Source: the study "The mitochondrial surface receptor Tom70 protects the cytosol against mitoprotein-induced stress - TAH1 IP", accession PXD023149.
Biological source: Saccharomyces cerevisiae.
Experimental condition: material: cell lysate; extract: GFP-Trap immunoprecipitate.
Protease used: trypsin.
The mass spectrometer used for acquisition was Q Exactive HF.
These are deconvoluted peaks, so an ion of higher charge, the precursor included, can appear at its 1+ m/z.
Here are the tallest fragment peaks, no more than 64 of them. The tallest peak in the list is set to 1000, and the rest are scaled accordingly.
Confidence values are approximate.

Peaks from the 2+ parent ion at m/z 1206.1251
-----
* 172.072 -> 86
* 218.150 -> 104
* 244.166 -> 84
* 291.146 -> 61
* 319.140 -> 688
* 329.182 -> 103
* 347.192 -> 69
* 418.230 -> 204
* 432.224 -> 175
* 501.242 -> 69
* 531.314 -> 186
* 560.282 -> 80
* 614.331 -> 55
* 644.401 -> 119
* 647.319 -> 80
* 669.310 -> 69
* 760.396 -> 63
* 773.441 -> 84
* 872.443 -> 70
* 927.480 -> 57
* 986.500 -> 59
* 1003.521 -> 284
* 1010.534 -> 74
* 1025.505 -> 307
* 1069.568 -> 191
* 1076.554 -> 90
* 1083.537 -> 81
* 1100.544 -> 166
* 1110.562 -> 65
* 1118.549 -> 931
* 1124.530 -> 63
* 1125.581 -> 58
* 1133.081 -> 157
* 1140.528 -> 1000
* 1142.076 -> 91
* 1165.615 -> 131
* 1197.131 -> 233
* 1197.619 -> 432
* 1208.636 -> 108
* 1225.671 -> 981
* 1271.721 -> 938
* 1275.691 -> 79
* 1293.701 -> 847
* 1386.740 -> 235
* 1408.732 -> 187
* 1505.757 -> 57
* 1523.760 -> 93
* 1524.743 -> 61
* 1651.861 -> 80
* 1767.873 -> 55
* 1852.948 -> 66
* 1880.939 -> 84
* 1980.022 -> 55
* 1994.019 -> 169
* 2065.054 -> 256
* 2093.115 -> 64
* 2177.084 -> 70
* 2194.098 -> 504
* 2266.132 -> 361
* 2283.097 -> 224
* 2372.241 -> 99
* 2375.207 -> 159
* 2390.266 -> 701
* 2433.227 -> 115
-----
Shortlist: {"NGFIQSLKDDPSVSKEILAEAK, carrying a sodium ion in place of a proton (+21.982 Da) at an undetermined site": "very likely"}
Source protein: Immunoglobulin G-binding protein A (spa, P38507)
Protein positions: 297-318
Taxon: Staphylococcus aureus
Precursor neutral mass: 2410.236 Da
Peaks accounted for: 172.07 [b2], 218.15 [y2], 291.15 [a3], 319.14 [b3], 329.18 [y3-18], 347.19 [y3], 418.23 [y4], 432.22 [b4], 531.31 [y5], 560.28 [b5], 644.40 [y6], 647.32 [b6], 760.40 [b7], 773.44 [y7], 1025.51 [b9], 1133.08 [b21^2], 1140.53 [b10], 1197.13 [parent-18^2], 1197.62 [parent-17^2], 1271.72 [y12], 1386.74 [y13], 1505.76 [y14-18], 1523.76 [y14], 1651.86 [y15], 1767.87 [b16], 1852.95 [a17], 1880.94 [b17], 1980.02 [y18], 1994.02 [b18], 2065.05 [b19], 2093.12 [y19], 2177.08 [b20-17], 2194.10 [b20]